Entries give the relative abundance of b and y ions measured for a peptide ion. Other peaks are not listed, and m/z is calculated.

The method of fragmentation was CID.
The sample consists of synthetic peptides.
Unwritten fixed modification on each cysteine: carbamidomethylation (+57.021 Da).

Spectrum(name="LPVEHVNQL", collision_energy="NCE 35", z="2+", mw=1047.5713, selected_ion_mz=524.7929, peaks=[(211.144, 4, "b2"), (260.160, 6, "y2"), (310.213, 2, "b3"), (374.203, 10, "y3"), (395.216, 6, "b7^2"), (419.725, 2, "y7^2"), (439.255, 4, "b4"), (459.246, 100, "b8^2"), (468.251, 56, "y8^2"), (473.272, 3, "y4"), (576.314, 7, "b5"), (610.331, 4, "y5"), (675.382, 24, "b6"), (739.373, 5, "y6"), (789.425, 21, "b7"), (838.442, 12, "y7"), (917.484, 7, "b8"), (935.495, 6, "y8")])

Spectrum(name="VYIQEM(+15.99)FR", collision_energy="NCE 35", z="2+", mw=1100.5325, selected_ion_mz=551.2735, peaks=[(175.119, 3, "y1"), (263.139, 62, "b2"), (322.187, 14, "y2"), (363.666, 3, "y5^2"), (376.223, 19, "b3"), (420.208, 71, "y6^2"), (469.223, 18, "y3"), (501.739, 21, "y7^2"), (504.282, 10, "b4"), (598.265, 41, "y4"), (633.324, 5, "b5"), (726.324, 76, "y5"), (780.360, 6, "b6"), (839.408, 100, "y6"), (927.428, 5, "b7"), (1002.471, 4, "y7")])

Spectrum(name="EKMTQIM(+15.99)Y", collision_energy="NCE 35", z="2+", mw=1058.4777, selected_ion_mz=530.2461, peaks=[(182.081, 50, "y1"), (258.145, 2, "b2"), (309.649, 1, "b5^2"), (329.117, 100, "y2"), (366.191, 2, "b6^2"), (389.185, 9, "b3"), (439.709, 35, "b7^2"), (442.201, 96, "y3"), (465.725, 3, "y7^2"), (490.233, 14, "b4"), (570.259, 19, "y4"), (618.292, 40, "b5"), (671.307, 15, "y5"), (731.376, 31, "b6"), (802.347, 44, "y6"), (878.411, 47, "b7")])

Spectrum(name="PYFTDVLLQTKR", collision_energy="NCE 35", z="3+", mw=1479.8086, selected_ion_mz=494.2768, peaks=[(175.119, 1, "y1"), (261.123, 8, "b2"), (323.206, 4, "y5^2"), (379.748, 3, "y6^2"), (404.262, 5, "y3"), (408.192, 2, "b3"), (429.282, 12, "y7^2"), (486.795, 2, "y8^2"), (532.320, 10, "y4"), (537.319, 8, "y9^2"), (610.854, 100, "y10^2"), (624.266, 5, "b5"), (645.404, 9, "y5"), (692.385, 21, "y11^2"), (723.335, 5, "b6"), (758.488, 3, "y6"), (836.419, 4, "b7")])

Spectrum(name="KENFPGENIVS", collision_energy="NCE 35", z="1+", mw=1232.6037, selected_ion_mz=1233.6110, peaks=[(519.256, 2, "b4"), (616.309, 1, "b5"), (618.309, 1, "y6"), (673.330, 2, "b6"), (715.362, 45, "y7"), (802.373, 18, "b7"), (862.430, 12, "y8"), (916.416, 10, "b8"), (976.473, 4, "y9"), (1029.500, 42, "b9"), (1105.516, 2, "y10"), (1128.568, 100, "b10")])

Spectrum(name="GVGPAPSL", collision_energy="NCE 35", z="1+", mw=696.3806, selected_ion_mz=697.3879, peaks=[(219.134, 2, "y2"), (316.187, 74, "y3"), (382.208, 37, "b5"), (387.224, 2, "y4"), (479.261, 6, "b6"), (484.277, 27, "y5"), (541.298, 100, "y6"), (566.293, 23, "b7"), (640.366, 1, "y7")])

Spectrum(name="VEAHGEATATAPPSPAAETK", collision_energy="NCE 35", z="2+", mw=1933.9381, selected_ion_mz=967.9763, peaks=[(437.214, 3, "b4"), (448.240, 3, "y4"), (616.330, 6, "y6"), (623.278, 6, "b6"), (694.315, 7, "b7"), (703.362, 2, "y7"), (721.362, 2, "y15^2"), (795.363, 5, "b8"), (800.415, 7, "y8"), (818.402, 18, "y17^2"), (853.921, 4, "y18^2"), (866.400, 8, "b9"), (897.468, 100, "y9"), (918.442, 4, "y19^2"), (1038.485, 49, "b11"), (1069.552, 16, "y11"), (1135.538, 1, "b12"), (1140.589, 11, "y12"), (1241.637, 10, "y13"), (1312.674, 11, "y14"), (1319.623, 2, "b14"), (1487.713, 2, "b16"), (1498.738, 12, "y16"), (1558.750, 3, "b17")])